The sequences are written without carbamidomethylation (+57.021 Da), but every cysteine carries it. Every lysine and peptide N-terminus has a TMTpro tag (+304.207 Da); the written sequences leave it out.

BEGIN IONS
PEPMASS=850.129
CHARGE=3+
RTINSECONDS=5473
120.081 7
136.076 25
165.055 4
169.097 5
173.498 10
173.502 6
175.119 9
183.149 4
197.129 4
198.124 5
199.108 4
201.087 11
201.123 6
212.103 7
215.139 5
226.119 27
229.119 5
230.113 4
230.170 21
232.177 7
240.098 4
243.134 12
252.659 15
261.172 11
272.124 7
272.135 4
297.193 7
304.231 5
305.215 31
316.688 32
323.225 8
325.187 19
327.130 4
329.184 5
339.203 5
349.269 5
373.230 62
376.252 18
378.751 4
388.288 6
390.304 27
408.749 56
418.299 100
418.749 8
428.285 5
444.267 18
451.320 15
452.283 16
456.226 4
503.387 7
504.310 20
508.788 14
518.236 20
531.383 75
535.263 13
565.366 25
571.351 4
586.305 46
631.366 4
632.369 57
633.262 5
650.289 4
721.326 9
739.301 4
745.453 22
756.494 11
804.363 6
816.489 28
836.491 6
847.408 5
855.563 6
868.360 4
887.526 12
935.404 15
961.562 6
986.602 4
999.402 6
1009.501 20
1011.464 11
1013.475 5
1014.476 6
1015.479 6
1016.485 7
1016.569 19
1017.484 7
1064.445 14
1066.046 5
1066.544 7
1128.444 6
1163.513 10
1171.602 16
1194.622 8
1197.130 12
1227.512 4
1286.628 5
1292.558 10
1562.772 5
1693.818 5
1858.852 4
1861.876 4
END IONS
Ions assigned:
- 418.299: b_1
- 531.383: b_2
- 586.305: y_7++
- 305.215: cleaved tag
- 390.304: a_1
- 136.076: imm(Y)
- 565.366: y_2
- 1009.501: y_14++
- 325.187: internal-PQV
- 1171.602: y_7
- 451.320: y_1
- 756.494: b_4
- 418.749: y_4++
- 1066.544: y_15++ isotope
- 503.387: a_2
- 855.563: b_5
- 836.491: y_4
- 339.203: internal-LPQ
- 1562.772: y_10
- 847.408: y_11++
- 1693.818: y_11
- 1066.046: y_15++
- 1286.628: y_8
- 986.602: b_6
- 456.226: internal-PQVM
Ranked matches:
- LLPQVMYLDGYDRDNK [high]
Mods: only the fixed ones
Chemical formula: C102[13C]14H184N24[15N]4O33S
Calculated mass: 2547.3652 Da
Intensity explained: 37%
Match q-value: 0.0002
Measured neutral mass: 2547.365 Da

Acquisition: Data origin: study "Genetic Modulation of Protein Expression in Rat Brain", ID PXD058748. Organism: Rattus norvegicus. Recorded for this sample: material: whole brain. Enzyme: trypsin. The instrument in this experiment was Orbitrap Fusion; ions were fragmented by HCD.